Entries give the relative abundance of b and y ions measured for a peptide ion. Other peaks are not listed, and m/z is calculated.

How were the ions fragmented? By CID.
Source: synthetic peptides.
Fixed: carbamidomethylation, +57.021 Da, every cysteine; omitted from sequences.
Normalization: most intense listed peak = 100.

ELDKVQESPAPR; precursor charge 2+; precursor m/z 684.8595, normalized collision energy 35
243.134 ... 1 <b2>
272.172 ... 6 <y2>
343.209 ... 3 <y3>
357.195 ... 2 <b6++>
358.161 ... 2 <b3>
392.701 ... 1 <y7++>
440.262 ... 26 <y4>
442.235 ... 1 <y8++>
465.232 ... 1 <b8++>
486.256 ... 8 <b4>
506.283 ... 33 <y9++>
527.294 ... 67 <y5>
549.277 ... 10 <b10++>
563.796 ... 27 <y10++>
585.324 ... 18 <b5>
620.338 ... 11 <y11++>
656.336 ... 34 <y6>
713.383 ... 5 <b6>
784.395 ... 100 <y7>
842.425 ... 18 <b7>
883.463 ... 63 <y8>
929.457 ... 5 <b8>
1011.558 ... 4 <y9>
1026.510 ... 1 <b9>
1097.547 ... 4 <b10>
1126.585 ... 6 <y10>
1194.600 ... 1 <b11>
1239.669 ... 1 <y11>

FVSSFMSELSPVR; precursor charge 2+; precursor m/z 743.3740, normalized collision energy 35
247.144 ... 7 <b2>
274.187 ... 1 <y2>
334.176 ... 3 <b3>
371.240 ... 59 <y3>
394.219 ... 1 <y7++>
421.208 ... 1 <b4>
458.272 ... 100 <y4>
533.273 ... 3 <y9++>
568.277 ... 9 <b5>
571.356 ... 25 <y5>
576.790 ... 1 <y10++>
620.306 ... 13 <y11++>
669.840 ... 1 <y12++>
699.317 ... 17 <b6>
700.399 ... 22 <y6>
786.349 ... 4 <b7>
787.431 ... 48 <y7>
915.392 ... 12 <b8>
918.471 ... 43 <y8>
1028.476 ... 45 <b9>
1065.540 ... 16 <y9>
1115.508 ... 35 <b10>
1152.572 ... 10 <y10>
1212.561 ... 1 <b11>
1239.604 ... 43 <y11>
1311.629 ... 6 <b12>
1338.672 ... 1 <y12>

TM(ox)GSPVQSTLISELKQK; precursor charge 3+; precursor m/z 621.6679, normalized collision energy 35
202.137 ... 1 <y3++>
249.090 ... 5 <b2>
275.171 ... 2 <y2>
306.112 ... 1 <b3>
323.200 ... 1 <y5++>
366.716 ... 1 <y6++>
393.144 ... 4 <b4>
403.266 ... 2 <y3>
423.258 ... 1 <y7++>
490.197 ... 3 <b5>
516.350 ... 3 <y4>
530.324 ... 9 <y9++>
573.840 ... 4 <y10++>
589.265 ... 7 <b6>
637.869 ... 3 <y11++>
645.393 ... 2 <y5>
687.404 ... 3 <y12++>
717.324 ... 1 <b7>
732.425 ... 7 <y6>
735.930 ... 18 <y13++>
779.446 ... 7 <y14++>
794.916 ... 2 <b15++>
804.356 ... 1 <b8>
807.957 ... 100 <y15++>
845.509 ... 6 <y7>
858.945 ... 2 <b16++>
881.474 ... 4 <y16++>
905.403 ... 1 <b9>
958.593 ... 2 <y8>
1018.487 ... 1 <b10>
1059.641 ... 1 <y9>
1131.571 ... 1 <b11>
1146.673 ... 1 <y10>
1274.731 ... 1 <y11>
1373.800 ... 1 <y12>
1588.825 ... 1 <b15>

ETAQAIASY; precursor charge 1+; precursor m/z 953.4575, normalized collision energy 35
269.113 ... 1 <y2>
302.135 ... 2 <b3>
340.150 ... 1 <y3>
430.193 ... 5 <b4>
453.234 ... 2 <y4>
501.230 ... 15 <b5>
524.271 ... 6 <y5>
614.314 ... 57 <b6>
652.330 ... 8 <y6>
685.352 ... 81 <b7>
723.367 ... 4 <y7>
772.384 ... 100 <b8>
824.415 ... 1 <y8>

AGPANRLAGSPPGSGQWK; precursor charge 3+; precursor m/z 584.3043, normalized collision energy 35
167.100 ... 1 <y2++>
226.119 ... 1 <b3>
231.129 ... 1 <y3++>
284.154 ... 1 <b6++>
297.156 ... 1 <b4>
331.666 ... 1 <y6++>
333.192 ... 1 <y2>
340.696 ... 3 <b7++>
376.214 ... 8 <b8++>
380.193 ... 5 <y7++>
404.725 ... 2 <b9++>
411.199 ... 1 <b5>
428.719 ... 100 <y8++>
448.241 ... 14 <b10++>
461.251 ... 1 <y3>
472.235 ... 5 <y9++>
496.767 ... 15 <b11++>
500.746 ... 2 <y10++>
518.272 ... 2 <y4>
536.265 ... 22 <y11++>
545.294 ... 2 <b12++>
567.300 ... 2 <b6>
573.804 ... 1 <b13++>
592.807 ... 1 <y12++>
605.304 ... 1 <y5>
617.320 ... 1 <b14++>
645.831 ... 1 <b15++>
662.326 ... 3 <y6>
670.857 ... 2 <y13++>
680.384 ... 2 <b7>
709.860 ... 1 <b16++>
727.879 ... 8 <y14++>
751.421 ... 6 <b8>
759.378 ... 34 <y7>
763.397 ... 3 <y15++>
802.900 ... 3 <b17++>
808.442 ... 4 <b9>
811.924 ... 5 <y16++>
856.431 ... 26 <y8>
895.474 ... 41 <b10>
943.463 ... 1 <y9>
992.527 ... 1 <b11>
1000.485 ... 5 <y10>
1071.522 ... 1 <y11>
1184.606 ... 1 <y12>
1233.633 ... 1 <b14>
1290.655 ... 1 <b15>

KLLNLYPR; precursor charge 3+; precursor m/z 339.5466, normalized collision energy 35
88.063 ... 1 <y1++>
175.119 ... 2 <y1>
178.139 ... 1 <b3++>
218.121 ... 5 <y3++>
235.160 ... 2 <b4++>
242.186 ... 1 <b2>
272.172 ... 90 <y2>
274.663 ... 5 <y4++>
291.702 ... 5 <b5++>
331.685 ... 1 <y5++>
355.270 ... 2 <b3>
373.234 ... 100 <b6++>
388.227 ... 2 <y6++>
435.235 ... 28 <y3>
444.769 ... 3 <y7++>
469.313 ... 15 <b4>
548.319 ... 2 <y4>
582.397 ... 41 <b5>
662.362 ... 1 <y5>
745.461 ... 1 <b6>
775.446 ... 1 <y6>